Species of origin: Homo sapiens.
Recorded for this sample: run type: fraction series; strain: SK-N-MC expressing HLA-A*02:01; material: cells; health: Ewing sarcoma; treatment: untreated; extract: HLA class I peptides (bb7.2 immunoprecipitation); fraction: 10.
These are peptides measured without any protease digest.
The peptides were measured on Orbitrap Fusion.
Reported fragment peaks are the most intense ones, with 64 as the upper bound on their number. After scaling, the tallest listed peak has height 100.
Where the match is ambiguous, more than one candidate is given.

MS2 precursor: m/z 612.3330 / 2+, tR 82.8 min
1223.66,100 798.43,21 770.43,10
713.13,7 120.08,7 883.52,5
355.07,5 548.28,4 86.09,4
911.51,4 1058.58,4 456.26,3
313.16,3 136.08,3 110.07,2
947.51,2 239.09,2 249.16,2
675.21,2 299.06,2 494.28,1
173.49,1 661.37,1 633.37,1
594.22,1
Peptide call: YIDRIHIFF
Posterior probability: 99%
Molecular formula: C61H86N14O13
Monoisotopic mass: 1222.6499 Da
Precursor mass error: +1.3 ppm
Backbone bonds with an ion: 6 of 8
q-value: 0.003
Source protein: Pre-mRNA-processing-splicing factor 8 (PRPF8, Q6P2Q9)
Position in protein: 1091-1099
Taxon: Homo sapiens
Neutral mass: 1222.651 Da
Residues whose order the peaks leave open: Y1-I2, D3-R4
Peak assignments:
86.09 → imm. L/I
110.07 → imm. H
120.08 → imm. F
136.08 → imm. Y
249.16 → a2
313.16 → y2
456.26 → b7++
548.28 → b4
633.37 → a5
661.37 → b5
770.43 → a6
798.43 → b6
883.52 → a7
911.51 → b7
947.51 → y7
1058.58 → b8
1223.66 → p